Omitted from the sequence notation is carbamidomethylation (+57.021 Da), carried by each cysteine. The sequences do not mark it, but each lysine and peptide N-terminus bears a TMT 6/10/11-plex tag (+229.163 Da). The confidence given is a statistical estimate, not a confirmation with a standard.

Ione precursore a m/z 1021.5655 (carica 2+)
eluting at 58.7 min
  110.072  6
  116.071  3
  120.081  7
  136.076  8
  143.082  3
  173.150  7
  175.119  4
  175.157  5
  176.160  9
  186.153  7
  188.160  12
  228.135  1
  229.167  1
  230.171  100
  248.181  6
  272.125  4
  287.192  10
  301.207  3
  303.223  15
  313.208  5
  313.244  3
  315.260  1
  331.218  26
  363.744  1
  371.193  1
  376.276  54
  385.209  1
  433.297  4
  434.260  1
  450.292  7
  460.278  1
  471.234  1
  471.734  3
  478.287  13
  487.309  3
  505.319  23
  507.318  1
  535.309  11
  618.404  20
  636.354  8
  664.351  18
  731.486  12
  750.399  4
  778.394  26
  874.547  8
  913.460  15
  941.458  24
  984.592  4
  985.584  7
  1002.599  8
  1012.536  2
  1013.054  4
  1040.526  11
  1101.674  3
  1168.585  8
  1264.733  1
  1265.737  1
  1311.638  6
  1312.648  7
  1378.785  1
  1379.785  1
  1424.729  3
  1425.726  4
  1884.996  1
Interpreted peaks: y1+ at 376.276, y2+ at 505.319, y3+ at 618.404, y4+ at 731.486, y5+ at 874.547, y6+ at 1002.599, y7+ at 1101.674, y8+ at 1264.733, y9+ at 1378.785, b1+ at 331.218, b2+ at 478.287, b3+ at 535.309, b4+ at 664.351, b5+ at 778.394, b6+ at 941.458, b7+ at 1040.526, b8+ at 1168.585, b9+ at 1311.638, b10+ at 1424.729, y2-H2O+ at 487.309, y6-H2O+ at 984.592, y6-NH3+ at 985.584, b2-H2O+ at 460.278, a1+ at 303.223, a2+ at 450.292, a3+ at 507.318, a4+ at 636.354, a5+ at 750.399, a6+ at 913.460, a7+ at 1012.536, prec-NH3++ at 1013.054, internal VQ at 228.135, internal QE(me) at 272.125, internal VQE(me) at 371.193, internal QE(me)L at 385.209, imm F at 120.081, imm Y at 136.076, intact tag at 230.171, y8+ 13C at 1265.737, b9+ 13C at 1312.648, y9+ 13C at 1379.785, b10+ 13C at 1425.726
Matches:
- TFGENYVQE(me)LLEK	90%
Elemental formula: C88[13C]8H150N18[15N]2O28 | Calculated monoisotopic mass: 2041.1138 Da | Mass error: +1.3 ppm | Matched intensity: 83% | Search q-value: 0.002 | Source protein: Pyridoxal phosphate homeostasis protein (Plpbp, Q9Z2Y8) | Residues: 64-76 | Species: Mus musculus | Measured neutral mass: 2041.116 Da

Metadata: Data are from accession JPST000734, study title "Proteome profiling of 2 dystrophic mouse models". The sample under study is from Mus musculus. Conditions of this sample: strain: C57BL/6 background; material: tibialis anterior muscle; health: mixed: healthy and Duchenne muscular dystrophy models; time: 16 weeks of age; multiplexed genotypes: wild type, mdx, mdx52 (3 mice each); fraction: IEF fraction 55. The proteins had been digested by trypsin. Measured on Q Exactive (HCD).